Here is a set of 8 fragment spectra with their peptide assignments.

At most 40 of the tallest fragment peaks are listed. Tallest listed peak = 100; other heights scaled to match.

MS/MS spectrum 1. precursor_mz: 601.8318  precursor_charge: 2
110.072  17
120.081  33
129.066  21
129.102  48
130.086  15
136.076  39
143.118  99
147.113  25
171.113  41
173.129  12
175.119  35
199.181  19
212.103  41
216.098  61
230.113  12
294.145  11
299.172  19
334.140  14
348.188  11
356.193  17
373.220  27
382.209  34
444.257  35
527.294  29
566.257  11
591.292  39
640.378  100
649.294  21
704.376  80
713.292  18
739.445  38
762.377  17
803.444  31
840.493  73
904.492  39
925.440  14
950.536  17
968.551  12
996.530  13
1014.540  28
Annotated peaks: a(2) = 143.118, b(2) = 171.113, y(1) = 175.119, internal QT-H2O = 212.103, internal QT = 230.113, b(3) = 299.172, y(3)-NH3 = 356.193, y(3) = 373.220, b(4)-H2O = 382.209, y(4) = 444.257, y(5)-CH4SO = 527.294, y(5) = 591.292, y(6)-CH4SO = 640.378, y(6) = 704.376, y(7)-CH4SO = 739.445, y(7) = 803.444, y(8)-CH4SO = 840.493, y(8) = 904.492, y(9)-CH4SO = 968.551, y(9)-H2O = 1014.540
Putative peptide: GLQTVIM(+15.99)APTR
Estimated probability: 99%
Not ruled out: none found
PTMs: oxidation on M7
Molecular formula: C51H91N15O16S
Mass error: +0.1 ppm
Precursor neutral mass: 1201.649 Da

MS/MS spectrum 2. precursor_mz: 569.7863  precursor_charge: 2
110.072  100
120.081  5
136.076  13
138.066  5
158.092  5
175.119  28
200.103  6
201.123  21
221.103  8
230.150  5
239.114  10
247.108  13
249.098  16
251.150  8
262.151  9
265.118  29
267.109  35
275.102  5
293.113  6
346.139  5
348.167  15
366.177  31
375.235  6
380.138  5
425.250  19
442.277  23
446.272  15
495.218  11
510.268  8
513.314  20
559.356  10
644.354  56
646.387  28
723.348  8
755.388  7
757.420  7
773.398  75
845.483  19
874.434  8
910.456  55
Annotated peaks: imm(H) = 110.072, y(1)-NH3 = 158.092, y(1) = 175.119, a(2) = 201.123, internal HE-CO = 239.114, internal HE-H2O = 249.098, internal LH = 251.150, internal HE = 267.109, b(3)-H2O = 348.167, b(3) = 366.177, y(4)-NH3 = 425.250, y(4) = 442.277, b(4) = 495.218, y(5) = 513.314, y(6) = 644.354, y(7)-H2O = 755.388, y(7) = 773.398, y(8) = 910.456
Putative peptide: DLHEMAPGLR
Estimated probability: 99%
Not ruled out: none found
PTMs: none
Molecular formula: C48H79N15O15S
Mass error: -1.8 ppm
Precursor neutral mass: 1137.558 Da

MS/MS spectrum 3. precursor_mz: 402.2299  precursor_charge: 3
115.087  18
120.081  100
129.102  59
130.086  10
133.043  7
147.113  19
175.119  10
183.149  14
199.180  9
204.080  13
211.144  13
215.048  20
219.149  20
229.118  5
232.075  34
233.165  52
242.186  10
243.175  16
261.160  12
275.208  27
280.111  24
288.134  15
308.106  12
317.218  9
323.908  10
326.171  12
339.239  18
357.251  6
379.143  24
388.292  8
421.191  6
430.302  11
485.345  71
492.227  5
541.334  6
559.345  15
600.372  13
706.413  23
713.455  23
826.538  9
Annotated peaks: imm(F) = 120.081, y(1)-H2O = 129.102, y(1)-NH3 = 130.086, imm(C(cam)) = 133.043, y(1) = 147.113, internal PL-CO = 183.149, a(2) = 204.080, internal PL = 211.144, internal ID = 229.118, b(2) = 232.075, internal FI-CO = 233.165, internal LK = 242.186, y(4) 2+ = 243.175, internal FI = 261.160, y(2) = 275.208, internal C(+57.02)F-CO = 280.111, internal C(+57.02)F = 308.106, internal IDP = 326.171, internal PLK = 339.239, b(3) = 379.143, y(3) = 388.292, internal C(+57.02)FI = 421.191, y(4) = 485.345, b(4) = 492.227, y(5) = 600.372, y(6) = 713.455, y(7) = 826.538
Putative peptide: AC(+57.02)FIIDPLKK
Estimated probability: 99%
Not ruled out: none found
PTMs: carbamidomethylation on C2
Molecular formula: C56H93N13O14S
Mass error: -0.6 ppm
Precursor neutral mass: 1203.668 Da

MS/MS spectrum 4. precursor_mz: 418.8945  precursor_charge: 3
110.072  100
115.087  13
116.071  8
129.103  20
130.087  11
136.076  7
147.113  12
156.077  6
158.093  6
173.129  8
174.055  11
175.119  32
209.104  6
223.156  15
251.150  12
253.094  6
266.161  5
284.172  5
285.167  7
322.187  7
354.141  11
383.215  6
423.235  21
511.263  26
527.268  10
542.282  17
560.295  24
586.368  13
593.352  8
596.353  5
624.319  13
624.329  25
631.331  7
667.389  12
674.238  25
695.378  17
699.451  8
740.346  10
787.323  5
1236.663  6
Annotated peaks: imm(H) = 110.072, y(1)-NH3 = 158.093, y(1) = 175.119, internal AH = 209.104, b(3) = 285.167, y(2) = 322.187, y(3) = 423.235, b(5) = 511.263, y(4)-H2O = 542.282, y(4) = 560.295, y(5) = 631.331, a(7) = 667.389, b(7) = 695.378
Putative peptide: GARPELAHTFR
Estimated probability: 99%
Not ruled out: none found
PTMs: none
Molecular formula: C55H87N19O15
Mass error: -1.0 ppm
Precursor neutral mass: 1253.662 Da

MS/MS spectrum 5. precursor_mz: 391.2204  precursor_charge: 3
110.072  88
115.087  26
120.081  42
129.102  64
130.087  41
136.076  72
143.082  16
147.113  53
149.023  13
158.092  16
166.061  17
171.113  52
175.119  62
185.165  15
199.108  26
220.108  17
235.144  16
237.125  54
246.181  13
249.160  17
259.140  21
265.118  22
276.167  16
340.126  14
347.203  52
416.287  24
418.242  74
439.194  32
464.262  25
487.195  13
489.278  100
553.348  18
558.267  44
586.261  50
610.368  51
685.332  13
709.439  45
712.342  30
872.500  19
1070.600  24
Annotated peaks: imm(H) = 110.072, y(1)-H2O = 129.102, y(1)-NH3 = 130.087, imm(Y) = 136.076, y(1) = 147.113, a(2) = 171.113, b(2) = 199.108, y(2) = 246.181, y(4) = 416.287, y(5) = 553.348, y(6) = 610.368, y(7) = 709.439, y(8) = 872.500, y(10) = 1070.600
Putative peptide: TPTYVGHGIVK
Estimated probability: 99%
Not ruled out: none found
PTMs: none
Molecular formula: C54H86N14O15
Mass error: -0.3 ppm
Precursor neutral mass: 1170.639 Da

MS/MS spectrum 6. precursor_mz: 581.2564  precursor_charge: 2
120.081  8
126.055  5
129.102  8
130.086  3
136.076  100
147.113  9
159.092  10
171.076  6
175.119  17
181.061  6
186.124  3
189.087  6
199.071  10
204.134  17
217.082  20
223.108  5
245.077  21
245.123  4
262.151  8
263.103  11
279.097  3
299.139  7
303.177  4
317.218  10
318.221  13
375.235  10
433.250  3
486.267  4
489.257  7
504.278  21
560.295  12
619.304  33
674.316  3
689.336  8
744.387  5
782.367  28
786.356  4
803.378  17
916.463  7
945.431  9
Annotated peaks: imm(Y) = 136.076, y(1) = 175.119, a(2) = 189.087, b(2)-H2O = 199.071, b(2) = 217.082, internal DE = 245.077, y(2)-NH3 = 245.123, y(2) = 262.151, internal YD = 279.097, y(3) = 375.235, y(4)-H2O = 486.267, y(4) = 504.278, y(5) = 619.304, y(6) = 782.367, y(7) = 945.431
Putative peptide: ESYYDELSR
Estimated probability: 99%
Not ruled out: none found
PTMs: none
Molecular formula: C50H72N12O20
Mass error: -0.3 ppm
Precursor neutral mass: 1160.498 Da

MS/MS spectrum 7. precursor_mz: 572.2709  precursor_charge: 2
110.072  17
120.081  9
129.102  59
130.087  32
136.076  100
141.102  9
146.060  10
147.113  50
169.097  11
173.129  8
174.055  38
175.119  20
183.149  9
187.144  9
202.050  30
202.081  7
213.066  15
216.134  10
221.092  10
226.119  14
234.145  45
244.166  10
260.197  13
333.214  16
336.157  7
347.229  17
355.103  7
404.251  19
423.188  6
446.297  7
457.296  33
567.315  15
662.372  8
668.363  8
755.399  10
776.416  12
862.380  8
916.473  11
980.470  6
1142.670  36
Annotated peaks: y(1)-H2O = 129.102, y(1)-NH3 = 130.087, imm(Y) = 136.076, y(1) = 147.113, b(2) = 221.092, y(2) = 260.197, y(3) = 347.229, y(4) = 446.297, y(6) = 662.372, y(7) = 776.416, y(9)-CH4SO = 916.473, y(9) = 980.470
Putative peptide: YGM(+15.99)NSEVSIK
Estimated probability: 99%
Not ruled out: none found
PTMs: oxidation on M3
Molecular formula: C48H78N12O18S
Mass error: -0.5 ppm
Precursor neutral mass: 1142.527 Da

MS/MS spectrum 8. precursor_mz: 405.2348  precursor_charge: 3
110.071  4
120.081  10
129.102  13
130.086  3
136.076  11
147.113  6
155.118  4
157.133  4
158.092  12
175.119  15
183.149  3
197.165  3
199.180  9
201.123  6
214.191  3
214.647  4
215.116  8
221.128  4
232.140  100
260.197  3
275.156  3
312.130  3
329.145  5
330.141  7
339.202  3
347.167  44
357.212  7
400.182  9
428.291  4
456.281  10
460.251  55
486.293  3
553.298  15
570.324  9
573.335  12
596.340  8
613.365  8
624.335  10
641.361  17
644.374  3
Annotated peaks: y(1)-NH3 = 158.092, y(1) = 175.119, a(2) = 214.191, y(2)-NH3 = 215.116, y(2) = 232.140, internal DVN = 329.145, y(3)-NH3 = 330.141, b(3)-H2O = 339.202, y(3) = 347.167, b(3) = 357.212, internal DVNA = 400.182, b(4) = 456.281, y(4) = 460.251, b(5)-NH3 = 553.298, b(5) = 570.324, y(5) = 573.335, a(6) = 613.365, b(6)-NH3 = 624.335, b(6) = 641.361, y(6) = 644.374
Putative peptide: KIDVNALIDGR
Estimated probability: 99%
Not ruled out: none found
PTMs: none
Molecular formula: C52H92N16O17
Mass error: -0.1 ppm
Precursor neutral mass: 1212.683 Da

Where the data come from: Organisms in this study: Spodoptera frugiperda and Trichoplusia ni. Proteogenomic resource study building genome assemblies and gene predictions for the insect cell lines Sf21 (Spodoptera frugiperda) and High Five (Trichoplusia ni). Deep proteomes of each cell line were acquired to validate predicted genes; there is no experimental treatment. The protease used was trypsin. Processing: isotope clusters collapsed and converted to charge 1; other peaks left as measured.